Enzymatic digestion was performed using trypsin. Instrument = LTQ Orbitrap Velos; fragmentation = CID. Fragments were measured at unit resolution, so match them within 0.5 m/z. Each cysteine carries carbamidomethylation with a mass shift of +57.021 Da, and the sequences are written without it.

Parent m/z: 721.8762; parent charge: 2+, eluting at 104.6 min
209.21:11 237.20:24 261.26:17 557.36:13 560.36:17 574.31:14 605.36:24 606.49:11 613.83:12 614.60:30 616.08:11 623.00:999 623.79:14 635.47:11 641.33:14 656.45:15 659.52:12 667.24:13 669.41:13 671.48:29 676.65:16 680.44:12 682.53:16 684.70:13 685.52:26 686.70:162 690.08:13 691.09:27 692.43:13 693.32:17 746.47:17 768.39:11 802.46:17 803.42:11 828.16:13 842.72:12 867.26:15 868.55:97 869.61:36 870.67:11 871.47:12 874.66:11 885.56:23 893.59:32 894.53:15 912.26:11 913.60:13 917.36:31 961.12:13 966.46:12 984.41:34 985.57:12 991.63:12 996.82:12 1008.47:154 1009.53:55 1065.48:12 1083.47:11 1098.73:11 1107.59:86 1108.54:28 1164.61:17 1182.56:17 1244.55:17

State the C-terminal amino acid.
K = lysine.

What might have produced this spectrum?
TPHVDFWSLVNK (0.99)

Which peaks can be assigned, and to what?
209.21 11 none
237.20 24 none
261.26 17 none
557.36 13 none
560.36 17 none
574.31 14 none
605.36 24 none
606.49 11 none
613.83 12 none
614.60 30 none
616.08 11 none
623.00 999 y10 2+
623.79 14 none
635.47 11 none
641.33 14 none
656.45 15 none
659.52 12 none
667.24 13 none
669.41 13 none
671.48 29 y11 2+
676.65 16 none
680.44 12 none
682.53 16 none
684.70 13 none
685.52 26 none
686.70 162 none
690.08 13 none
691.09 27 none
692.43 13 none
693.32 17 none
746.47 17 none
768.39 11 none
802.46 17 none
803.42 11 none
828.16 13 none
842.72 12 none
867.26 15 none
868.55 97 none
869.61 36 none
870.67 11 none
871.47 12 none
874.66 11 none
885.56 23 none
893.59 32 y7
894.53 15 y7 isotope
912.26 11 none
913.60 13 none
917.36 31 none
961.12 13 none
966.46 12 none
984.41 34 none
985.57 12 none
991.63 12 none
996.82 12 none
1008.47 154 y8
1009.53 55 y8 isotope
1065.48 12 none
1083.47 11 none
1098.73 11 none
1107.59 86 y9
1108.54 28 y9 isotope
1164.61 17 none
1182.56 17 none
1244.55 17 none

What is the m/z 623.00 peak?
m/z 623.00 = y10 2+; the last 10 residues (HVDFWSLVNK), charge 2+.

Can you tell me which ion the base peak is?
Peak at m/z 623.00, assigned y10 2+: the last 10 residues (HVDFWSLVNK), charge 2+.